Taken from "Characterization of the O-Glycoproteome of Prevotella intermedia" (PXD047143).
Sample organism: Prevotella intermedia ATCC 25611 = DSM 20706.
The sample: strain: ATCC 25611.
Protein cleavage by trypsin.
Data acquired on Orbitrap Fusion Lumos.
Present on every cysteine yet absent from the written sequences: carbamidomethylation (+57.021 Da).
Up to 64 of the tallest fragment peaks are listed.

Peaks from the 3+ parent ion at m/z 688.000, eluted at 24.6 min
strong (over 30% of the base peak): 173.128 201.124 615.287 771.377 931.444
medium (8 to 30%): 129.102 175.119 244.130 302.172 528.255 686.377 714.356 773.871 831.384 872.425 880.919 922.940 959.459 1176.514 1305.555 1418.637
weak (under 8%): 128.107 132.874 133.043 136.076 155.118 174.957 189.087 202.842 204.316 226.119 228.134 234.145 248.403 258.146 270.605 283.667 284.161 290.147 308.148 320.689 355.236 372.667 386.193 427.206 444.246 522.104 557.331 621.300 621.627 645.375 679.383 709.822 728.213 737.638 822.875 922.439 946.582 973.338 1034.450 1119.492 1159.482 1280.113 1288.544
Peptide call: TVTVDKLEGCSTGVSTHDR (confidence 99%)
Calculated mass: 2060.9797 Da
Matched intensity: 81%
Species: Prevotella intermedia
What each peak is: 175.119 (y1); 290.147 (y2); 427.206 (y3); 528.255 (y4); 615.287 (y5); 308.148 (y5²⁺); 714.356 (y6); 771.377 (y7); 386.193 (y7²⁺); 872.425 (y8); 959.459 (y9); 1119.492 (y10); 1176.514 (y11); 1305.555 (y12); 1418.637 (y13); 709.822 (y13²⁺); 773.871 (y14²⁺); 831.384 (y15²⁺); 880.919 (y16²⁺); 931.444 (y17²⁺); 621.300 (y17³⁺); 201.124 (b2); 302.172 (b3); 1159.482 (y11-NH3); 822.875 (y15-NH3²⁺); 922.439 (y17-H2O²⁺); 284.161 (b3-H2O); 173.128 (a2); 189.087 (internal ST); 244.130 (internal DK); 258.146 (internal TGV); 444.246 (internal TVDK); 133.043 (immonium C(cam)); 922.940 (y17-H2O²⁺ 13C)